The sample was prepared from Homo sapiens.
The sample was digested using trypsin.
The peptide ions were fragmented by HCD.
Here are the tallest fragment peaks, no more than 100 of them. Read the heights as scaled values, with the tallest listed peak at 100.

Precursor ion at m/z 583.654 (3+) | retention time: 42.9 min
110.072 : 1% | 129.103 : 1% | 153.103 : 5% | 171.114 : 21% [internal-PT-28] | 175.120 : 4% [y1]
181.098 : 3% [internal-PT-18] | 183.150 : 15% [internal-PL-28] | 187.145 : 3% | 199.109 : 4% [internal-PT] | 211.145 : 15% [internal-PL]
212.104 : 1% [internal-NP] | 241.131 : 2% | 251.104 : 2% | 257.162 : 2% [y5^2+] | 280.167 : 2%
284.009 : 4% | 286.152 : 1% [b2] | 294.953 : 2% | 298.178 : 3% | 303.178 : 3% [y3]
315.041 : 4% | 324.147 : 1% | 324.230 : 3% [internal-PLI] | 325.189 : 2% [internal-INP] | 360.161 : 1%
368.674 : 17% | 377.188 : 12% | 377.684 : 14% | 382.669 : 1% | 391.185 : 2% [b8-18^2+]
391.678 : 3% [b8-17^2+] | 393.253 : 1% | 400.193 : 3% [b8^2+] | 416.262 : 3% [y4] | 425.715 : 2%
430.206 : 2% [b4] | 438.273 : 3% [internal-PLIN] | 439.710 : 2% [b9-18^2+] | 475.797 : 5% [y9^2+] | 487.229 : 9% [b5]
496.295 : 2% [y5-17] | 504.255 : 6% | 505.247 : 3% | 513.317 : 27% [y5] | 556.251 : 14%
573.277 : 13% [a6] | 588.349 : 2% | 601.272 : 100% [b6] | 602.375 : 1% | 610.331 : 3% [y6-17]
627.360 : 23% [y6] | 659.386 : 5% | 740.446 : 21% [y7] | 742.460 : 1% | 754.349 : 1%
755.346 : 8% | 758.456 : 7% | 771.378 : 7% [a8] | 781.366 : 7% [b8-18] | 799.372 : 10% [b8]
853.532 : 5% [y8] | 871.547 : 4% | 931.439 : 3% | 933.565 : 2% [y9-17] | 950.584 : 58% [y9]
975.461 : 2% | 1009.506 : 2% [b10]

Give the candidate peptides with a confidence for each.
REGSGNPTPLINPLAGR - 99%

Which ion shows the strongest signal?
The ion at m/z 601.272 is b6, corresponding to the first 6 residues (REGSGN), charge 1+.

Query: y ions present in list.
y1, y3, y4, y5, y6, y7, y8 and y9.

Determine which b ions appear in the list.
b2, b4, b5, b6, b8 and b10.